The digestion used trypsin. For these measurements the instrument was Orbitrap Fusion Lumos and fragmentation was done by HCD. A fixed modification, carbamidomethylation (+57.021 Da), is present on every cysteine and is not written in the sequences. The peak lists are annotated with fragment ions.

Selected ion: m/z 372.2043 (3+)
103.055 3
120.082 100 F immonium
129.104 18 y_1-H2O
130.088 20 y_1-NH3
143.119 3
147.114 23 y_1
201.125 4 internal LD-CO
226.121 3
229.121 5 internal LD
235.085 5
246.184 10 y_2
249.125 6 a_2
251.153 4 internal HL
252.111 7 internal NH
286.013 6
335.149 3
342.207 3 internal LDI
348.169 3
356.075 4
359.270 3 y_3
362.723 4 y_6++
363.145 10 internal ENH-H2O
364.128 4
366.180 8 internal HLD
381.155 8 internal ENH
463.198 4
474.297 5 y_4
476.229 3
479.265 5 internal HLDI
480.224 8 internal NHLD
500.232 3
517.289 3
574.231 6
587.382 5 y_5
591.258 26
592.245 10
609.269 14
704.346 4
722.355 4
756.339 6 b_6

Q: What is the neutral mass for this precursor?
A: The neutral mass is 1113.591 Da, from (m/z − 1.00728) × 3.

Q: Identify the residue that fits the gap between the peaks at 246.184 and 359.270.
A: The gap equals 113.086 and corresponds to leucine or isoleucine (L/I), which has a residue mass of 113.084.

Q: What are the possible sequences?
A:
  FENHLDIVK (confidence 0.99)

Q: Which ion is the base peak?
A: m/z 120.082 is labelled F immonium, which refers to the immonium ion of phenylalanine.